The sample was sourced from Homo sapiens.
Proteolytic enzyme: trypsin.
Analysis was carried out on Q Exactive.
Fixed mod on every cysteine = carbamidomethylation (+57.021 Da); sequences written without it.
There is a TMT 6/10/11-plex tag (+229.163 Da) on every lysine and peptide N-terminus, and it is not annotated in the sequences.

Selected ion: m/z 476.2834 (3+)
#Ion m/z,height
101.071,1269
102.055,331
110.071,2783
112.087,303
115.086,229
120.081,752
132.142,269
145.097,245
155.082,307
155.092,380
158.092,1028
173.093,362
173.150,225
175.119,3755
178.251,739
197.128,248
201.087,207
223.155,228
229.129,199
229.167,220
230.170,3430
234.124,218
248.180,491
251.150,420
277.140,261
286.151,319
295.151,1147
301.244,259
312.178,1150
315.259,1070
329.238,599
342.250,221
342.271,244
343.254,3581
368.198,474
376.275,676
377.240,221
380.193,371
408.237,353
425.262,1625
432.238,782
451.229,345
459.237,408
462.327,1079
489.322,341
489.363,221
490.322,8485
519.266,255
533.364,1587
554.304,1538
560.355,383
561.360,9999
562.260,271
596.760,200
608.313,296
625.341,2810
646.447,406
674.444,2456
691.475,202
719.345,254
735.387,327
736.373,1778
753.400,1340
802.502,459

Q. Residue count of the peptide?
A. It contains 10 residues.

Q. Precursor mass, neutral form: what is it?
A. First m/z − 1.00728, then × 3: 1425.828 Da.

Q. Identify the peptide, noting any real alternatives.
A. LFALQAEIHR (99%)

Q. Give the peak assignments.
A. 101.07 is imm Q, 102.06 is imm E, 110.07 is imm H, 112.09 is imm R-NH3, 120.08 is imm F, 158.09 is y1-NH3, 173.09 is int(AE-CO), 175.12 is y1, 201.09 is int(AE), 223.16 is int(IH-CO), 230.17 is whole tag, 251.15 is int(IH), 295.15 is y2-NH3, 312.18 is y2, 315.26 is a1, 343.25 is b1, 368.20 is y6-H2O^2, 380.19 is int(EIH), 408.24 is y3-NH3, 425.26 is y3, 451.23 is int(AEIH), 462.33 is a2, 490.32 is b2, 533.36 is a3, 554.30 is y4, 561.36 is b3, 608.31 is y5-NH3, 625.34 is y5, 646.45 is a4, 674.44 is b4, 735.39 is y6-H2O, 736.37 is y6-NH3, 753.40 is y6, 802.50 is b5

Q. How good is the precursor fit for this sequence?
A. The computed m/z is 476.2838; the error is therefore -0.8 ppm.

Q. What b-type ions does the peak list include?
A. b1, b2, b3, b4 and b5.

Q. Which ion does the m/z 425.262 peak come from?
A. The peak at m/z 425.262 is assigned to y3, which represents the last 3 residues (IHR), charge 1+.